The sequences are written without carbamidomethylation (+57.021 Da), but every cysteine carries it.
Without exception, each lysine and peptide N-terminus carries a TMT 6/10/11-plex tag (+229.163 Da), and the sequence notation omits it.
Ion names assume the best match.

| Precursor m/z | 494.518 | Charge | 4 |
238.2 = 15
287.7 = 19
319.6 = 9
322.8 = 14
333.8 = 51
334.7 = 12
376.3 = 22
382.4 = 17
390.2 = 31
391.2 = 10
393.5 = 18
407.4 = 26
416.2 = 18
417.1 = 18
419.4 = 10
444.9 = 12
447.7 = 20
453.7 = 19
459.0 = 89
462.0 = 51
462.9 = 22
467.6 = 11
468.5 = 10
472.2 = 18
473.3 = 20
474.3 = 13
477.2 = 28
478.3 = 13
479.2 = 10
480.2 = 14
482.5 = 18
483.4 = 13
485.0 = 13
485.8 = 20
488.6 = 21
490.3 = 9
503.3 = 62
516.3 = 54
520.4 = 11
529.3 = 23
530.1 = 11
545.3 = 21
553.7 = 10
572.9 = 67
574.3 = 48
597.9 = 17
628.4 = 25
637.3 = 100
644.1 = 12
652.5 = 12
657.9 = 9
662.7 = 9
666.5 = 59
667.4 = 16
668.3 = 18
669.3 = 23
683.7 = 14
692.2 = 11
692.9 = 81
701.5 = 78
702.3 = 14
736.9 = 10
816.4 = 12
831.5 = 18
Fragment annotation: 390.2 (b1) | 391.2 (b1 isotope) | 417.1 (y3) | 447.7 (y7++) | 490.3 (prec-H2O++++) | 503.3 (b2) | 516.3 (y8++) | 545.3 (y4) | 572.9 (y9++) | 574.3 (b3) | 597.9 (b8++) | 637.3 (y10++) | 666.5 (b9++) | 701.5 (y11++) | 736.9 (y12++) | 831.5 (b5)
Rank 1: CLAQELHLHVQQNR [confident]
Mods: only the fixed ones
Elemental formula: C81[13C]4H140N27[15N]O24S
Monoisotopic mass: 1974.0421 Da
Matched intensity: 40%
Backbone bonds with an ion: 11 of 13
Source protein: Myotubularin-related protein 5 (SBF1, O95248)
Position in protein: 601-614
Species: Homo sapiens
Precursor neutral mass: 1974.043 Da
Order taken from the database: Q12-R14

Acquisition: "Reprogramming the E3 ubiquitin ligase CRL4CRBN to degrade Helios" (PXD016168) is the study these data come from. The sample originates from Homo sapiens. Sample details: run type: fraction series; strain: Jurkat; material: cells; health: T-cell acute lymphoblastic leukemia cell line; time: 4 hours; tmt channels: vehicle (DMSO) x3, ALV1 1 µM, ALV2 1 µM; fraction: 7. Digest: trypsin. Mass spectrometer: Orbitrap Fusion Lumos. Fragmentation method: CID. Expect fragment mass errors of up to 0.5 m/z.